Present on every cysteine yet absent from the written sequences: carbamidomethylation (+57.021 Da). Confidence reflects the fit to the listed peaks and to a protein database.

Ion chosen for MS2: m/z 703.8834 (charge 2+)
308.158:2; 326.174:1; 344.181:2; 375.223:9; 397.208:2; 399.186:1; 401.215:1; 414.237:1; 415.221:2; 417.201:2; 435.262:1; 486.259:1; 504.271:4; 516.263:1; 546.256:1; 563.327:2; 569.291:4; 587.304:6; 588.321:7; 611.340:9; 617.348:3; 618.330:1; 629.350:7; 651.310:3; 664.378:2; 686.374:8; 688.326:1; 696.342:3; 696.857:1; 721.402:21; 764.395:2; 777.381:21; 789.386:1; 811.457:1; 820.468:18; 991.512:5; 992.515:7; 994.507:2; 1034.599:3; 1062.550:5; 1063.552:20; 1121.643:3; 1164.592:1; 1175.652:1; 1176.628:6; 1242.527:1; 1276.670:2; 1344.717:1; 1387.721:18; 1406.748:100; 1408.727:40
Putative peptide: VADSK[hydroxyisobutyryl]VGTQFIR
Confidence: very likely
Close rivals: none found
Modified residues: hydroxyisobutyrylation on K5
Molecular formula: C62H103N17O20
Calculated monoisotopic mass: 1405.7565 Da
Error: -3.0 ppm
Bonds covered: 6 of 11
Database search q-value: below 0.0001
Order taken from the database: V1-D3, Q9-R12
Peak labels: 563.327 (y4) | 569.291 (b5-H2O) | 587.304 (b5) | 664.378 (y5) | 686.374 (b6) | 721.402 (y6) | 820.468 (y7) | 1034.599 (y8) | 1121.643 (y9)

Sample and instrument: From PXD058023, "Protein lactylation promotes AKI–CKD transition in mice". Source species: Mus musculus. Experimental condition: material: kidney. The peptides come from proteins digested with trypsin. For these measurements the instrument was timsTOF Pro. The software merged each recognised isotope cluster into one peak at charge 1.